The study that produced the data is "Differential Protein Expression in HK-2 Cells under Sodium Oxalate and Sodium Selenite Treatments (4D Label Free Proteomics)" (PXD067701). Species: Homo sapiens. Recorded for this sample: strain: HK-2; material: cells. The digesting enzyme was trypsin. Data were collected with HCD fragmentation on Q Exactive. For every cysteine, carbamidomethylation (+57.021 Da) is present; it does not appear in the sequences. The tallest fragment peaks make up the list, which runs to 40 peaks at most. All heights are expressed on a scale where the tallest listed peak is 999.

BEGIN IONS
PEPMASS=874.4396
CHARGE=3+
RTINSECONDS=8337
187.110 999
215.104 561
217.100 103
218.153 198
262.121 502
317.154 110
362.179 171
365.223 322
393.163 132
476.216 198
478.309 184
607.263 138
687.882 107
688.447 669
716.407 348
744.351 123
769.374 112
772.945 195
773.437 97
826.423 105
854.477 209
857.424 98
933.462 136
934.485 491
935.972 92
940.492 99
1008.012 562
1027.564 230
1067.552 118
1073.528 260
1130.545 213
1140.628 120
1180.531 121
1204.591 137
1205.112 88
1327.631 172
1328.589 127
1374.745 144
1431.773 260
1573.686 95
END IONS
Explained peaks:
y2 +AK 218.153
y3 +F 365.223
y4 +L 478.309
y6 +PI 688.447
y9 +SHD 1027.564
y10 +L 1140.628
y12 +PH 1374.745
y12 2+ 687.882
y13 +G 1431.773
y13 2+ 716.407
y14 2+ +L 772.945
y15 2+ +Y 854.477
y16 2+ +C 934.485
y17 2+ +F 1008.012
y18 2+ +M 1073.528
y19 2+ +N 1130.545
b2 +DV 215.104
b3 +F 362.179
b4 +N 476.216
b5 +M 607.263
a2 187.110
internal FN 262.121
internal FNM 393.163
Likeliest peptide: DVFNMFCYLGPHLSHDPILFAK
Estimated probability: 0.99
Theoretical neutral mass: 2620.2607 Da
Mass error: +13.8 ppm
Intensity explained: 79%
Bonds covered: 15 of 21